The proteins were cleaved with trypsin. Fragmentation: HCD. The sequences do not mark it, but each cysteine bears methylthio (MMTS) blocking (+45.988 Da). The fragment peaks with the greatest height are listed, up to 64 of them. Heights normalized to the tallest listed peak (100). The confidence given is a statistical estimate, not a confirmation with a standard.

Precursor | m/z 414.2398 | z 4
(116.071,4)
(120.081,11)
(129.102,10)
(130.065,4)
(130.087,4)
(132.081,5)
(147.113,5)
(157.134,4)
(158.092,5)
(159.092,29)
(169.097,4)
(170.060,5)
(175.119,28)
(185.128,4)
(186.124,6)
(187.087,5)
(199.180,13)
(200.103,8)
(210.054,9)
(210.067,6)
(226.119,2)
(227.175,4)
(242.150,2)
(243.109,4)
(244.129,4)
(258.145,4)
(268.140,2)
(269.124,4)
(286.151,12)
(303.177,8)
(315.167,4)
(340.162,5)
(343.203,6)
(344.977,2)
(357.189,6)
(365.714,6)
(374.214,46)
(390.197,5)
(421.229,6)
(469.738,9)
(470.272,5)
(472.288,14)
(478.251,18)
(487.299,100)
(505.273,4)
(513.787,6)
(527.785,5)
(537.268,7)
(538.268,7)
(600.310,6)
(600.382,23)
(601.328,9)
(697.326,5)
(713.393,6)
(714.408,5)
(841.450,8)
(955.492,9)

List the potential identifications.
{"GKREELQNVIIAQR": "secure, 99%"}

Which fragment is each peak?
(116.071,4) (?)
(120.081,11) (?)
(129.102,10) (?)
(130.065,4) (?)
(130.087,4) (?)
(132.081,5) (?)
(147.113,5) (?)
(157.134,4) (int. IA-CO)
(158.092,5) (y_1-NH3)
(159.092,29) (?)
(169.097,4) (b_2-NH3)
(170.060,5) (?)
(175.119,28) (y_1)
(185.128,4) (int. IA)
(186.124,6) (b_2)
(187.087,5) (?)
(199.180,13) (int. II-CO)
(200.103,8) (int. AQ)
(210.054,9) (?)
(210.067,6) (?)
(226.119,2) (?)
(227.175,4) (int. II)
(242.150,2) (int. LQ)
(243.109,4) (int. QN)
(244.129,4) (?)
(258.145,4) (?)
(268.140,2) (?)
(269.124,4) (?)
(286.151,12) (y_2-NH3)
(303.177,8) (y_2)
(315.167,4) (?)
(340.162,5) (?)
(343.203,6) (?)
(344.977,2) (?)
(357.189,6) (y_3-NH3)
(365.714,6) (?)
(374.214,46) (y_3)
(390.197,5) (?)
(421.229,6) (b_7^2)
(469.738,9) (b_8-NH3^2)
(470.272,5) (y_4-NH3)
(472.288,14) (?)
(478.251,18) (b_8^2)
(487.299,100) (y_4)
(505.273,4) (?)
(513.787,6) (?)
(527.785,5) (b_9^2)
(537.268,7) (?)
(538.268,7) (?)
(600.310,6) (b_5)
(600.382,23) (y_5)
(601.328,9) (?)
(697.326,5) (?)
(713.393,6) (b_6)
(714.408,5) (?)
(841.450,8) (b_7)
(955.492,9) (b_8)

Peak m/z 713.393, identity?
The ion observed at m/z 713.393 is b_6. It represents the first 6 residues (GKREEL), charge 1+.

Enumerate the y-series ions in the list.
y1, y2, y3, y4 and y5.

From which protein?
Large ribosomal subunit protein eL36 (rpl-36, P49181, Caenorhabditis elegans), residues 87 to 100.